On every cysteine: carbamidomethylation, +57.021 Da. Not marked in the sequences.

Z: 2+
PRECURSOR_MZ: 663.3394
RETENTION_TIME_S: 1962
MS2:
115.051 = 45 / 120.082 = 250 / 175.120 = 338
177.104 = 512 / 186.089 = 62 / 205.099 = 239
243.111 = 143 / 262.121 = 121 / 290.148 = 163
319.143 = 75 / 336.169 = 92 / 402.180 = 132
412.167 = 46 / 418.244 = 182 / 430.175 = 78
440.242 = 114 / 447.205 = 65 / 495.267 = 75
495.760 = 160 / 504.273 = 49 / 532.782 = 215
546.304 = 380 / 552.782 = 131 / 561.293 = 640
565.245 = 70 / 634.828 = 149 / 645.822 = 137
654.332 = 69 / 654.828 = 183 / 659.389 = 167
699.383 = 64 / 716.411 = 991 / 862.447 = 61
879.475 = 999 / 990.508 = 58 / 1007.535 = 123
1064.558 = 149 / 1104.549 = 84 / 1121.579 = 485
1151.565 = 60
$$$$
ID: GFGGQYGIQKDR
Match probability: 0.99
Error: +8.9 ppm
Explained intensity: 94%
Bonds covered: 11 of 11
Measured neutral mass: 1324.664 Da
Fragment matches:
| m/z | ion |
|---|---|
| 115.05 | int(GG) |
| 120.08 | immonium F |
| 175.12 | y1 |
| 177.10 | a2 |
| 186.09 | int(GQ) |
| 205.10 | b2 |
| 243.11 | int(GGQ) |
| 262.12 | b3 |
| 290.15 | y2 |
| 319.14 | b4 |
| 418.24 | y3 |
| 430.18 | b5-NH3 |
| 440.24 | y7^2+ |
| 447.21 | b5 |
| 495.27 | y8-H2O^2+ |
| 495.76 | y8-NH3^2+ |
| 504.27 | y8^2+ |
| 532.78 | y9^2+ |
| 546.30 | y4 |
| 552.78 | y10-NH3^2+ |
| 561.29 | y10^2+ |
| 634.83 | y11^2+ |
| 654.33 | parent-H2O^2+ |
| 654.83 | parent-NH3^2+ |
| 659.39 | y5 |
| 699.38 | y6-NH3 |
| 716.41 | y6 |
| 862.45 | y7-NH3 |
| 879.48 | y7 |
| 990.51 | y8-NH3 |
| 1007.54 | y8 |
| 1064.56 | y9 |
| 1104.55 | y10-NH3 |
| 1121.58 | y10 |
| 1151.57 | b11 |

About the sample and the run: Species sampled: Homo sapiens. The digesting enzyme was trypsin. Frag. method: HCD.